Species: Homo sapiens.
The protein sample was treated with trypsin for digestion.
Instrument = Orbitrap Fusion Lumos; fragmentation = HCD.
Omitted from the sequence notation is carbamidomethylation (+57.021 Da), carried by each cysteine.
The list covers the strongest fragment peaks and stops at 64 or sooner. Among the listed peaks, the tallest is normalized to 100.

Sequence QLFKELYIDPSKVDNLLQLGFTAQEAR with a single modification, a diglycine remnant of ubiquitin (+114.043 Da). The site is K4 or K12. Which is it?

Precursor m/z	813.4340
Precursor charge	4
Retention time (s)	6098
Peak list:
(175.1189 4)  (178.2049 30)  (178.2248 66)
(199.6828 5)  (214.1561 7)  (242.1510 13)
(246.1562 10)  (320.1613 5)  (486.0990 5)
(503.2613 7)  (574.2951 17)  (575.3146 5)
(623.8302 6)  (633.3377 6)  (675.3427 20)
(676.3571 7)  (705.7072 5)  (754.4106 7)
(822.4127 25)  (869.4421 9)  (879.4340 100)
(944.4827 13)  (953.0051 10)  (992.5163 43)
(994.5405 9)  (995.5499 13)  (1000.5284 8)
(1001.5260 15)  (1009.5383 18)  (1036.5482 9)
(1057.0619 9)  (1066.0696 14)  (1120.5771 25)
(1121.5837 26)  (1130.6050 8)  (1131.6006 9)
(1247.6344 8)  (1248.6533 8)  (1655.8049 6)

The modification sits at K4, so the peptide is QLFK[GG]ELYIDPSKVDNLLQLGFTAQEAR. The evidence from b8^2 at 575.3146 and b7 at 1036.5482 fits K4 and not K12.

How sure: 0.90
Runners-up: QLFKELYIDPSK[GG]VDNLLQLGFTAQEAR (0.10)
Labelled peaks under the best match:
175.12	y1
214.16	a2
242.15	b2
246.16	y2
320.16	int(FTA)
503.26	y4
574.30	y5
575.31	b8^2
623.83	b9-18^2
675.34	y6
822.41	y7
879.43	y8
944.48	b15-17^2
992.52	y9
1000.53	b16-18^2
1009.54	b16^2
1036.55	b7
1057.06	b17-18^2
1066.07	b17^2
1120.58	y10
1121.58	b18-17^2
1247.63	b9-17